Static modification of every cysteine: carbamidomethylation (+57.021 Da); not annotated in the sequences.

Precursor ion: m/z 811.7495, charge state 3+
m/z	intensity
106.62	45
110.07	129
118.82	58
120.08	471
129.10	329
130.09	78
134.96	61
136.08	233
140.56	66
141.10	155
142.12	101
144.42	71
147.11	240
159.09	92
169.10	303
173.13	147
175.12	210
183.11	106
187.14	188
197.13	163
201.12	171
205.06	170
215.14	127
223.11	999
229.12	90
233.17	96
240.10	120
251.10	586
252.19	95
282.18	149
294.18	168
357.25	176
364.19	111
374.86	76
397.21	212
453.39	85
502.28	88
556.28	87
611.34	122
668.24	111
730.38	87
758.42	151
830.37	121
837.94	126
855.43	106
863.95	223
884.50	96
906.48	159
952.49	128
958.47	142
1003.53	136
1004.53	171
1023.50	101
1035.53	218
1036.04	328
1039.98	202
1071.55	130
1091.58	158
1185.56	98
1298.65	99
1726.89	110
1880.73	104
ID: SYIPALDTLLQM[Oxidation]IKDSNGYFK (prob. 90%)
Elemental formula: C111H173N25O34S; Explained intensity: 46%; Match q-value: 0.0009; Measured neutral mass: 2432.227 Da
Fragment assignments: 147.11 y1 +K, 294.18 y2 +F, 830.37 y7, 958.47 y8 +K, 1071.55 y9 +I, 1035.53 y18++, 251.10 b2 +SY, 364.19 b3 +I, 129.10 y1-H2O, 130.09 y1-NH3, 1003.53 y18-CH4SO++, 223.11 a2, 282.18 int IPA, 397.21 int PALD, 611.34 int PALDTL, 120.08 Imm-F, 136.08 Imm-Y, 1036.04 y18++ 13C

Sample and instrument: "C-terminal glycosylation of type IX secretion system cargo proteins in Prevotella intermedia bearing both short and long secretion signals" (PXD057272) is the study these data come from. The sample was prepared from Prevotella intermedia ATCC 25611 = DSM 20706. Conditions of this sample: strain: ATCC 25611; medium: brain-heart infusion and tryptic soy broth with hemin, vitamin K and cysteine; time: 24 h growth. Proteins were proteolysed with trypsin. These spectra were measured on Orbitrap Fusion Lumos.